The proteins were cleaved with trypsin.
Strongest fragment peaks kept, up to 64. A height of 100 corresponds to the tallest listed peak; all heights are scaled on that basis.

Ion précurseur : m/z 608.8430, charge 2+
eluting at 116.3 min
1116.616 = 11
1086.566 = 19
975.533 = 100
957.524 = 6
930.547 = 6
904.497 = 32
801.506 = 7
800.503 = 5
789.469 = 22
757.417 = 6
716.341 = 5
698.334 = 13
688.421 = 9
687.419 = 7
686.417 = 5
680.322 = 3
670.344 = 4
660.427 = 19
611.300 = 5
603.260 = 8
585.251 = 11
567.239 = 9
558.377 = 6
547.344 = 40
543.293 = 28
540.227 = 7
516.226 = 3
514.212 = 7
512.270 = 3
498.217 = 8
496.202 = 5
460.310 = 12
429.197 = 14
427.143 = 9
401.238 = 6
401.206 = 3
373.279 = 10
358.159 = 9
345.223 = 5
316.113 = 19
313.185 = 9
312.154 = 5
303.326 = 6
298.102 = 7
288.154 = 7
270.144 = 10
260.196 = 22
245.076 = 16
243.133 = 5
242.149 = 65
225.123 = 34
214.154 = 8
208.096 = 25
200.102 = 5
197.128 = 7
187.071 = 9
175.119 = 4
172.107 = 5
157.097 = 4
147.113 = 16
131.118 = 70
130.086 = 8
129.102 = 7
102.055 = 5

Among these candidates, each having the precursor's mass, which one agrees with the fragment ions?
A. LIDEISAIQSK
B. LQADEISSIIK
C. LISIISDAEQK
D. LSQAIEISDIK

Best fit: B

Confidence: 85%
Other possibilities: IQADEISSIIK (15%)
Labelled peaks, assuming the first: 975.533 -> y9, 242.149 -> b2, 547.344 -> y5, 225.123 -> b2-NH3, 904.497 -> y8, 543.293 -> y10-H2O^2, 789.469 -> y7, 260.196 -> y2, 316.113 -> int ADE, 1086.566 -> y10-NH3, 660.427 -> y6, 147.113 -> y1, 245.076 -> int DE, 429.197 -> int ADEI, 460.310 -> y4, 270.144 -> int ISS-H2O, 373.279 -> y3, 358.159 -> int DEI, 187.071 -> int AD, 313.185 -> b3, 130.086 -> y1-NH3, 214.154 -> a2, 540.227 -> b5-NH3, 298.102 -> int ADE-H2O, 288.154 -> int ISS, 129.102 -> y1-H2O, 957.524 -> y9-H2O, 401.238 -> int ISSI, 243.133 -> int EI, 102.055 -> immonium E, 200.102 -> int QA, 172.107 -> int QA-CO, 670.344 -> b6